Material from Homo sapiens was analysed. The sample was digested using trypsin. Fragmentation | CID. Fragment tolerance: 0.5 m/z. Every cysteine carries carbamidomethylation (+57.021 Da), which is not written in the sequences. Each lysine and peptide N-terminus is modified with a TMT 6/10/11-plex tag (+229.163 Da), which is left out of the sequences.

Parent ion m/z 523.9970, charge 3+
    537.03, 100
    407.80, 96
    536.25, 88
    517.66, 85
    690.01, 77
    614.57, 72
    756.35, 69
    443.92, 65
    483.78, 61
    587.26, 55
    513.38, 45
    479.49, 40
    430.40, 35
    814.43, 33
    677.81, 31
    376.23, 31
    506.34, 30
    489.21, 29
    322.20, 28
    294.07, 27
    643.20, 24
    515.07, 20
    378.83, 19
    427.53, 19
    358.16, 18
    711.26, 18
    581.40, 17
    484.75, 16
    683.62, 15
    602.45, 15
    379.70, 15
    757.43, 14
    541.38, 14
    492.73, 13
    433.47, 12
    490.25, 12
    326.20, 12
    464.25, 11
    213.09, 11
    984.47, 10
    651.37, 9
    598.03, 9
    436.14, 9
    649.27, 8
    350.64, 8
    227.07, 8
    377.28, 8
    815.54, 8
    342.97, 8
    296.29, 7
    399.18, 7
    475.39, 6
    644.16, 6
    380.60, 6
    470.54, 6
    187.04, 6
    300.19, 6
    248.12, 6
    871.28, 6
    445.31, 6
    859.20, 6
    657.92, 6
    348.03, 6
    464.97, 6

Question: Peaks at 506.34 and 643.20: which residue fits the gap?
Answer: Gap: 136.86 | Match: histidine (H) | Residue mass: 137.06

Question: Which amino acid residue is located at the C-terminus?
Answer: K, lysine.

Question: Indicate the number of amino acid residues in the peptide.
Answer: 9 residues.

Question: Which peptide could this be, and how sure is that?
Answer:
  YLHIPDIIK: 99%

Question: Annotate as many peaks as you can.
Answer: y1 = 376.23 | y2 = 489.21 | y3 = 602.45 | y5 = 814.43 | y5++ = 407.80 | y6++ = 464.25 | b2 = 506.34 | b3 = 643.20 | b3++ = 322.20 | b4 = 756.35 | b4++ = 378.83 | b5++ = 427.53 | b7++ = 541.38 | b8++ = 598.03 | y1-H2O = 358.16 | y1 isotope = 377.28 | y2 isotope = 490.25 | b3 isotope = 644.16 | b4 isotope = 757.43 | y5 isotope = 815.54

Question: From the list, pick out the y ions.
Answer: y1, y2, y3, y5 and y6.

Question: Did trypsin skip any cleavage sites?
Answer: Zero.

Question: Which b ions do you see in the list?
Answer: b2, b3, b4, b5, b7 and b8.

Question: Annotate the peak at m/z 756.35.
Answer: The peak at m/z 756.35 is the ion b4, which here means the first 4 residues (YLHI), charge 1+.